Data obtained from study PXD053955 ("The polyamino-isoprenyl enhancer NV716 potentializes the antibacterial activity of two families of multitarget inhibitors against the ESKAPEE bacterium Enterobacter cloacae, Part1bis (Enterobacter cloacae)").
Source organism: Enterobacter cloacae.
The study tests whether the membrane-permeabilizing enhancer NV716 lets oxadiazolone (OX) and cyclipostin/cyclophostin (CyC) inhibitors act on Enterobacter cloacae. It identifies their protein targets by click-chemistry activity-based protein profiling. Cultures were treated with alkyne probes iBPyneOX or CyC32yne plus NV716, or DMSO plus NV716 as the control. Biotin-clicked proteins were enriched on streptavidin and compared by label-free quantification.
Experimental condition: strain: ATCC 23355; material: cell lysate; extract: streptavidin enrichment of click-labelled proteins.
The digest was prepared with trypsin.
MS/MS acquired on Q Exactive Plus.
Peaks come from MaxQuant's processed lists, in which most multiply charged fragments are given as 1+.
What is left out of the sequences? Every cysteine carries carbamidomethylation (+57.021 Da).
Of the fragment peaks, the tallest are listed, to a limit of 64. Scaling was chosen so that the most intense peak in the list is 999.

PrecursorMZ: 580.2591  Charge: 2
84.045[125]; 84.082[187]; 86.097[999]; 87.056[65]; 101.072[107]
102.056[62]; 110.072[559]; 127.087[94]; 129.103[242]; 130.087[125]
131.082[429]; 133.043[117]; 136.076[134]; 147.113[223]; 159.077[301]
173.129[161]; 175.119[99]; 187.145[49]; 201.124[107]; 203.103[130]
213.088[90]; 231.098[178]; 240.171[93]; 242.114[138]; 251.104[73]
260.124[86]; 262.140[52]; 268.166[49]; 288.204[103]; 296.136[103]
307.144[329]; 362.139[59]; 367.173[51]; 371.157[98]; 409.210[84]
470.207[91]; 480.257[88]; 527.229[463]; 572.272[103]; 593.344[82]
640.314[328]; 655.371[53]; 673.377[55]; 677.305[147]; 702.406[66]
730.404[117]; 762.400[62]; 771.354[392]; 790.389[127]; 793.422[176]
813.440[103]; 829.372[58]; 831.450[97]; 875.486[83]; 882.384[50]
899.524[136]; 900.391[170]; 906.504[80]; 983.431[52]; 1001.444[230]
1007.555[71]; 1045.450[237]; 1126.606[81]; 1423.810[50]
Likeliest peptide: SATEMLGYCK, almost certain
Molecular formula: C48H78N12O17S2; Calculated mass: 1158.5049 Da; Mass error: -1.1 ppm; Matched intensity: 60%; Order not shown by the fragments: S1-A2
Assigned peaks: y1+ 147.113, y2+ 307.144, y3+ 470.207, y4+ 527.229, y5+ 640.314, y6+ 771.354, y7+ 900.391, y8+ 1001.444, b2+ 159.077, b3+ 260.124, y1-H2O+ 129.103, y1-NH3+ 130.087, y7-H2O+ 882.384, y8-H2O+ 983.431, b3-H2O+ 242.114, b4-H2O+ 371.157, a2+ 131.082, internal TE-CO 203.103, internal TE-H2O 213.088, internal TE 231.098, internal TEM 362.139, imm(E-H2O) 84.045, imm(K-NH3) 84.082, imm(L/I) 86.097, imm(E) 102.056, imm(C(cam)) 133.043, imm(Y) 136.076